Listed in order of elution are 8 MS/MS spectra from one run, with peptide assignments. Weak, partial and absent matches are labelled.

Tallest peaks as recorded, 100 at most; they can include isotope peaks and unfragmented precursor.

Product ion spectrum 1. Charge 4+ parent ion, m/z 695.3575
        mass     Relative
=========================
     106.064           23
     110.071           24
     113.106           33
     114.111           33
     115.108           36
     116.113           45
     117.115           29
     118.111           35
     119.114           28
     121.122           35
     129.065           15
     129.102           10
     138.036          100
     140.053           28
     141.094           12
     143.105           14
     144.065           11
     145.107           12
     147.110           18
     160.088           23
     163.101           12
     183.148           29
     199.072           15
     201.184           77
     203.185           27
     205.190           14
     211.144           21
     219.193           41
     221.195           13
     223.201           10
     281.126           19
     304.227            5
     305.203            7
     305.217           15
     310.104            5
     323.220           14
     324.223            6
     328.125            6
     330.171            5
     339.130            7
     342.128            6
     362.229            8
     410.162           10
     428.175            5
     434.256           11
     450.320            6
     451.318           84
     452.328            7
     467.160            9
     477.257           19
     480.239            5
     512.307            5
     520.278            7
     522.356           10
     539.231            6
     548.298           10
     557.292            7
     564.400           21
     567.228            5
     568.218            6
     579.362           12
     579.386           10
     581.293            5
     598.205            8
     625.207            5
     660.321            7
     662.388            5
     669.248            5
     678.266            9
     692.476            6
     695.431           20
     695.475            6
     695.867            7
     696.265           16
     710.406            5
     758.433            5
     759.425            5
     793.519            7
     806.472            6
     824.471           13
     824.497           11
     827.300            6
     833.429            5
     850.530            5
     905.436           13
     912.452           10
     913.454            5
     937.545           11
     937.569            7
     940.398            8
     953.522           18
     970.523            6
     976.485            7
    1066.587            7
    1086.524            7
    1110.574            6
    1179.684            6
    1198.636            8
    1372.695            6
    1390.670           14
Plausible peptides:
  (itraq8)-ELN(deam)QDAHVVELDERDDGSK(itraq8) (confidence 0.35)
  (itraq8)-ELNQ(deam)DAHVVELDERDDGSK(itraq8) (confidence 0.15)
Same sequence; the site is what is uncertain.
Ions assigned, assuming the first: 451.318 (y1); 710.406 (y4); 1110.574 (y7); 833.429 (y12++); 434.256 (b1); 905.436 (b5); 976.485 (b6); 110.071 (Imm-H); 113.106 (reporter ion); 114.111 (reporter ion); 115.108 (reporter ion); 116.113 (reporter ion); 117.115 (reporter ion); 118.111 (reporter ion); 119.114 (reporter ion); 121.122 (reporter ion)

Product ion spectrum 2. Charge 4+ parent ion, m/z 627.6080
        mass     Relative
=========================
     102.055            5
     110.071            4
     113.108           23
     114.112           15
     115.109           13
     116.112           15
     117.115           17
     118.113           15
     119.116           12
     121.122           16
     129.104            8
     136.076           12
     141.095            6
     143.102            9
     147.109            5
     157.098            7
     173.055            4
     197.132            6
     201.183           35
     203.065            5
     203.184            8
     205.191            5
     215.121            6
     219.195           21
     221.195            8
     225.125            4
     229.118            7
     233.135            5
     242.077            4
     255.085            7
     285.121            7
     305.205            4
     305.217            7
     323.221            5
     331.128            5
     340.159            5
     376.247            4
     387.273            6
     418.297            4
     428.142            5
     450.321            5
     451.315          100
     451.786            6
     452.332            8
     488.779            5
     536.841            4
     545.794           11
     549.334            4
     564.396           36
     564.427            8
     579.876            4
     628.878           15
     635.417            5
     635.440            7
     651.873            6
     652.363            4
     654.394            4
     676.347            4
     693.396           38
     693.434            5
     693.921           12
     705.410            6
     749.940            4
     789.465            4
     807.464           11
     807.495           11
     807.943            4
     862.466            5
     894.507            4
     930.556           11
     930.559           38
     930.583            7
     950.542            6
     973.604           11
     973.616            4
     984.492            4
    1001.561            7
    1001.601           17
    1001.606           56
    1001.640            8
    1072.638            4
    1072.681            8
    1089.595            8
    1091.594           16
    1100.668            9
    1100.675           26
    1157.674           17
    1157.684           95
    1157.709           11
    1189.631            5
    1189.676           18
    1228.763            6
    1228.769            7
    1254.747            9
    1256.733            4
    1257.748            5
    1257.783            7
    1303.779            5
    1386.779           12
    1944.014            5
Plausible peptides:
  (itraq8)-RLNLEAVGVELDSN(deam)GAIK(itraq8) (confidence 0.75)
Ions assigned: 451.315 (y1); 564.396 (y2); 635.440 (y3); 807.495 (y5); 894.507 (y6); 930.559 (b5); 1001.606 (b6); 1100.675 (b7); 1157.684 (b8); 1256.733 (b9); 693.396 (b10++); 749.940 (b11++); 807.464 (b12++); 1944.014 (b16); 973.604 (a6); 1228.763 (a9); 173.055 (int N(deam)G); 203.065 (int DS); 229.118 (int VE); 102.055 (Imm-E); 113.108 (reporter ion); 114.112 (reporter ion); 115.109 (reporter ion); 116.112 (reporter ion); 117.115 (reporter ion); 118.113 (reporter ion); 119.116 (reporter ion); 121.122 (reporter ion); 1257.748 (b9 isotope)

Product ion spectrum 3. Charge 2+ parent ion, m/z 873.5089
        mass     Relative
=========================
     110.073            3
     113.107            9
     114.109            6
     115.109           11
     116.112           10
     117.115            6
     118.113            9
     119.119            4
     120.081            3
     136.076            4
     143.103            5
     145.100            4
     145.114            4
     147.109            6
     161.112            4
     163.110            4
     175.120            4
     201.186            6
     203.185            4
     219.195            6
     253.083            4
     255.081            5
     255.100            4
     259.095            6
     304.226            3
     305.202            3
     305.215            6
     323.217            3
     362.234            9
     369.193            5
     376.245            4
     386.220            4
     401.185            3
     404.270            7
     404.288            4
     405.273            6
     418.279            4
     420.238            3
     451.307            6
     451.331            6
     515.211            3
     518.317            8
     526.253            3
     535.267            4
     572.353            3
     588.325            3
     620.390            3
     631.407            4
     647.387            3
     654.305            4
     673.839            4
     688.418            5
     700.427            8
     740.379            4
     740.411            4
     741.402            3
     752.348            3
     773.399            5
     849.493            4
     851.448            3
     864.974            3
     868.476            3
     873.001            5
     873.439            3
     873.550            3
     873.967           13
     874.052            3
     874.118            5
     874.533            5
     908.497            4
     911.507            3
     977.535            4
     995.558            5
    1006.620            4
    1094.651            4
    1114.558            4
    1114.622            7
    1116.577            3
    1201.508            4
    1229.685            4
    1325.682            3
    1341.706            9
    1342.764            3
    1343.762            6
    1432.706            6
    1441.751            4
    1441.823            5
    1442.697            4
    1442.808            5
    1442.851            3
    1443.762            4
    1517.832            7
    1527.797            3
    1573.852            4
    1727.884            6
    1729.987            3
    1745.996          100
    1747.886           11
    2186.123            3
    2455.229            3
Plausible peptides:
  (itraq8)-VNLGFGLPGSLPNR picked at isotope +1 (confidence 0.25)
Ions assigned: 175.120 (y1); 386.220 (y3); 740.411 (y7); 1114.622 (y11); 1341.706 (y13); 404.288 (b1); 518.317 (b2); 631.407 (b3); 688.418 (b4); 369.193 (y3-NH3); 1229.685 (b10-NH3); 1342.764 (b11-NH3); 305.215 (cleaved tag); 113.107 (reporter ion); 114.109 (reporter ion); 115.109 (reporter ion); 116.112 (reporter ion); 117.115 (reporter ion); 118.113 (reporter ion); 119.119 (reporter ion); 1343.762 (b11-NH3 isotope)

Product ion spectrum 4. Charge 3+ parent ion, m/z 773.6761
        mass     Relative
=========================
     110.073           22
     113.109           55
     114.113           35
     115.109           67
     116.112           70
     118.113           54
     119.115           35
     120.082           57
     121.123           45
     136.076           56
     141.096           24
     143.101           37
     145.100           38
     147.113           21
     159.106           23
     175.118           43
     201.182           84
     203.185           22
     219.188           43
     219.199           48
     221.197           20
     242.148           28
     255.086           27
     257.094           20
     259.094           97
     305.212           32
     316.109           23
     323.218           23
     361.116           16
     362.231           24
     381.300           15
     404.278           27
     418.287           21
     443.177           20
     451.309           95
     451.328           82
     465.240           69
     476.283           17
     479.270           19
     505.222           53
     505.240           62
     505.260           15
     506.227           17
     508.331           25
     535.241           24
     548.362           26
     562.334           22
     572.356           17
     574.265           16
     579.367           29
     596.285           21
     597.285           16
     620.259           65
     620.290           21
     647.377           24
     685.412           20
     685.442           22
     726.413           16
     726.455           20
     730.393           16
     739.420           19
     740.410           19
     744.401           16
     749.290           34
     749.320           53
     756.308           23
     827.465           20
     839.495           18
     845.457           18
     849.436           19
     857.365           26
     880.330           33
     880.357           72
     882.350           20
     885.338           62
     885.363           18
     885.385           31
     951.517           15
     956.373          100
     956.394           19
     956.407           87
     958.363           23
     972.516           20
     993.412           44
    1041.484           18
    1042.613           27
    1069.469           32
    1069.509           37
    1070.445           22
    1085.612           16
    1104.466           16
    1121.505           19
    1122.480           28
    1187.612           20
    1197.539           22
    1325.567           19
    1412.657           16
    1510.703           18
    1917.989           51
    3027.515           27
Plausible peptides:
  (itraq8)-C(cam)MC(cam)EALQQIMEN(deam)QSDR picked at isotope +1 (confidence 0.85)
Ions assigned: 175.118 (y1); 505.240 (y4); 620.259 (y5); 749.320 (y6); 880.357 (y7); 1121.505 (y9); 465.240 (b1); 596.285 (b2); 756.308 (b3); 885.363 (b4); 956.394 (b5); 1069.469 (b6); 1197.539 (b7); 1104.466 (y9-NH3); 857.365 (a4); 1041.484 (a6); 305.212 (cleaved tag); 113.109 (reporter ion); 114.113 (reporter ion); 115.109 (reporter ion); 116.112 (reporter ion); 118.113 (reporter ion); 119.115 (reporter ion); 121.123 (reporter ion); 597.285 (b2 isotope)

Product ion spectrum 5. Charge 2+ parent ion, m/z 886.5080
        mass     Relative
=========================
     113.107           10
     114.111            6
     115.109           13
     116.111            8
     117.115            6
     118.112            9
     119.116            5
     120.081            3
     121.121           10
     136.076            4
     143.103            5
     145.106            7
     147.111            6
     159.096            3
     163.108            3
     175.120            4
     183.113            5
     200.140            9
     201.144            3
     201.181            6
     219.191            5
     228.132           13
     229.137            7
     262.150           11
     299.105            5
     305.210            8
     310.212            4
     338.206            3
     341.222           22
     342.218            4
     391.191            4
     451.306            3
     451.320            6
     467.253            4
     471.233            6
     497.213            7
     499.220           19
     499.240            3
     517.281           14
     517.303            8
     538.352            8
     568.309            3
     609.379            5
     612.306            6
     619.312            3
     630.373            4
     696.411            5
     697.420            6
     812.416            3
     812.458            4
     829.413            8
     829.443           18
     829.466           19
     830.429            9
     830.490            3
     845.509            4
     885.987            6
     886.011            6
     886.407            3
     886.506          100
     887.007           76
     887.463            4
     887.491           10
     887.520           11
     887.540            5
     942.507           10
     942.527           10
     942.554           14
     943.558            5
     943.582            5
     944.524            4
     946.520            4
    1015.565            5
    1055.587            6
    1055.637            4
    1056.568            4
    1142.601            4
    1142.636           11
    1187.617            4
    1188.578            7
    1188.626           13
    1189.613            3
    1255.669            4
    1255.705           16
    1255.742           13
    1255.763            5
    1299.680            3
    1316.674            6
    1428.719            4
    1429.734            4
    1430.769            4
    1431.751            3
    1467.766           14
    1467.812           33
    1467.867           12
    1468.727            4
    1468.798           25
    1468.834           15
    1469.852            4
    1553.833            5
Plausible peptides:
  (itraq8)-PDLSILPIVEESR (confidence 0.99)
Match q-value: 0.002
Ions assigned: 175.120 (y1); 262.150 (y2); 391.191 (y3); 619.312 (y5); 829.443 (y7); 942.527 (y8); 1142.636 (y10); 1255.742 (y11); 517.303 (b2); 630.373 (b3); 830.490 (b5); 943.582 (b6); 812.416 (y7-NH3); 886.506 (p++); 113.107 (reporter ion); 114.111 (reporter ion); 115.109 (reporter ion); 116.111 (reporter ion); 117.115 (reporter ion); 118.112 (reporter ion); 119.116 (reporter ion); 121.121 (reporter ion); 887.007 (p++ isotope)

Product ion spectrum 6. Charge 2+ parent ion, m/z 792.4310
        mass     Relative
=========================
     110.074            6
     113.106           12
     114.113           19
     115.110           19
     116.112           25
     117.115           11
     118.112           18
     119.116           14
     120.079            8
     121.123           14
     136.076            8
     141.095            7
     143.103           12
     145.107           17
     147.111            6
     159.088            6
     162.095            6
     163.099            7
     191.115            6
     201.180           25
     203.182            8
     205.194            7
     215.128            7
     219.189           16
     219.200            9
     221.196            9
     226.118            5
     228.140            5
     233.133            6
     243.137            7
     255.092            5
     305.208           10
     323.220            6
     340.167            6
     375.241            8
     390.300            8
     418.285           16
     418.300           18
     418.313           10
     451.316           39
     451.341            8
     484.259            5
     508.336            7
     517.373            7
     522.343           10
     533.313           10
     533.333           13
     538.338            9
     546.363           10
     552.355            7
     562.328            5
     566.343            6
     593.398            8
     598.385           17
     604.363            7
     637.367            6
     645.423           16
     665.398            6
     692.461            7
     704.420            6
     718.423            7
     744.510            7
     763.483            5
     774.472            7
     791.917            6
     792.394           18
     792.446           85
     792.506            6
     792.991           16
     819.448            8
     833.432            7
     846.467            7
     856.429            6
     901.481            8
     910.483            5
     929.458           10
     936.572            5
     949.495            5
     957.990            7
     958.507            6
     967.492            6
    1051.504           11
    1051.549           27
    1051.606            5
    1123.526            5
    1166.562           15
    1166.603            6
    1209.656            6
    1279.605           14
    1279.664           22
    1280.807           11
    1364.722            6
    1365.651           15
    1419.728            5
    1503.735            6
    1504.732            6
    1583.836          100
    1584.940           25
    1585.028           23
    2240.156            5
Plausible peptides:
  (itraq8)-LN(deam)AFESLELSR (confidence 0.70)
Ions assigned: 375.241 (y3); 833.432 (y7); 1051.549 (y9); 1166.562 (y10); 418.300 (b1); 533.333 (b2); 604.363 (b3); 967.492 (b6); 1209.656 (b8); 949.495 (b6-H2O); 390.300 (a1); 113.106 (reporter ion); 114.113 (reporter ion); 115.110 (reporter ion); 116.112 (reporter ion); 117.115 (reporter ion); 118.112 (reporter ion); 119.116 (reporter ion); 121.123 (reporter ion)

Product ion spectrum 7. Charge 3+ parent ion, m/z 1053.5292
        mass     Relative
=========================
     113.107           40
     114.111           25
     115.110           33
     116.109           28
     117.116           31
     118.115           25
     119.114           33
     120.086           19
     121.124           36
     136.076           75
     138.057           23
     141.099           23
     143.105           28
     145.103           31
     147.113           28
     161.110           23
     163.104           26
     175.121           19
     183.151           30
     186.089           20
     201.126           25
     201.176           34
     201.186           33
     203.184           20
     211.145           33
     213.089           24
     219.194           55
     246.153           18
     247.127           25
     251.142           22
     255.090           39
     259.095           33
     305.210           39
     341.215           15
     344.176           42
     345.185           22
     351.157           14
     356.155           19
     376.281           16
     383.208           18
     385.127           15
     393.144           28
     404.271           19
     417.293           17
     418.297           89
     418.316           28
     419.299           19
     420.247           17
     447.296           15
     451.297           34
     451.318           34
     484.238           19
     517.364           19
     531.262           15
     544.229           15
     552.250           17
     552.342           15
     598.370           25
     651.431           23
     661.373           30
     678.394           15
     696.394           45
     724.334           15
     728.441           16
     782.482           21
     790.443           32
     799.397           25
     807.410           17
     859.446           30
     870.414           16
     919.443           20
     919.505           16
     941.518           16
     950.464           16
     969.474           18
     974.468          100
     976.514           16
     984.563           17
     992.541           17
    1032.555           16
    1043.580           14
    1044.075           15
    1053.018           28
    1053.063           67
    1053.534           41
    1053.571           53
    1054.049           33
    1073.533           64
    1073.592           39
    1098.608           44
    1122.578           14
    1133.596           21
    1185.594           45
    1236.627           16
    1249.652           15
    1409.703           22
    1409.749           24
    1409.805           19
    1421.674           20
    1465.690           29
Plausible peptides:
  (itraq8)-IYDYDVYNDLGNPDVDNSLARPVLGG (confidence 0.99)
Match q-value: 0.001
Peptide ends: one end was not made by the enzyme
Ions assigned: 598.370 (y6); 782.482 (y8); 1098.608 (y11); 1409.749 (y14); 418.297 (b1); 696.394 (b3); 859.446 (b4); 974.468 (b5); 1073.533 (b6); 1236.627 (b7); 1465.690 (b9); 1053.534 (p+++); 393.144 (int YND); 136.076 (Imm-Y); 113.107 (reporter ion); 114.111 (reporter ion); 115.110 (reporter ion); 116.109 (reporter ion); 117.116 (reporter ion); 118.115 (reporter ion); 119.114 (reporter ion); 419.299 (b1 isotope)

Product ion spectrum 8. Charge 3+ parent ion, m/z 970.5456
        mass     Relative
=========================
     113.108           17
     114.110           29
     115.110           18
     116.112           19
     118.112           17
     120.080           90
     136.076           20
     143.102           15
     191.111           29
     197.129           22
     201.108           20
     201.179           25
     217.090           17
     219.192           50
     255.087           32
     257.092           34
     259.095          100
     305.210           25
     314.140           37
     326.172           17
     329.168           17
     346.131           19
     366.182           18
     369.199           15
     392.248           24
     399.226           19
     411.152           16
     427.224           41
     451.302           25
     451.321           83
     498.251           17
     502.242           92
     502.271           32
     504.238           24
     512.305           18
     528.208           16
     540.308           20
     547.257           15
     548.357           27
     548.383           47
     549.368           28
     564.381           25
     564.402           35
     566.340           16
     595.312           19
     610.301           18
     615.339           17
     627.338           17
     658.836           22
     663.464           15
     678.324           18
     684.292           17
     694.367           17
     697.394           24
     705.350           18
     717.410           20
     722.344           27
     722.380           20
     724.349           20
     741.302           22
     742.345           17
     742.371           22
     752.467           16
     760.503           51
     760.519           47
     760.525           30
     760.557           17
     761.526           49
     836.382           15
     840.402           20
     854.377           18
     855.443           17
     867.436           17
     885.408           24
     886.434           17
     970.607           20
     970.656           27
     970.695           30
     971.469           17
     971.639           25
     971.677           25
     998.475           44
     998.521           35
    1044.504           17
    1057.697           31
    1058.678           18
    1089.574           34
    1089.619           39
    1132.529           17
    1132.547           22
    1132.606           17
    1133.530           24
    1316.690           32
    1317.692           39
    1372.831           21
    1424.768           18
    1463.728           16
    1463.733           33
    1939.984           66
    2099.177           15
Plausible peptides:
  AFFEGGIYLPTDIISDISPLPVLK(itraq8) (confidence 0.90)
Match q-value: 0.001
Ions assigned: 451.321 (y1); 564.402 (y2); 663.464 (y3); 760.525 (y4); 1057.697 (y7); 1372.831 (y10); 366.182 (b3); 722.344 (b7); 885.408 (b8); 1939.984 (b18); 136.076 (Imm-Y); 305.210 (cleaved tag); 113.108 (reporter ion); 114.110 (reporter ion); 115.110 (reporter ion); 116.112 (reporter ion); 118.112 (reporter ion)

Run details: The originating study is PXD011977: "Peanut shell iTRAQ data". The specimen is from Arachis hypogaea. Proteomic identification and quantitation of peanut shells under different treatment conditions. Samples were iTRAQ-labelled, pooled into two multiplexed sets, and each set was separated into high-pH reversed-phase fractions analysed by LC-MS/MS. The sample: run type: fraction series; material: shell; extract: high-pH reversed-phase peptide fraction; itraq channels: mixed treatment conditions. The enzyme used for digestion was trypsin. What were the spectra measured on? TripleTOF 5600.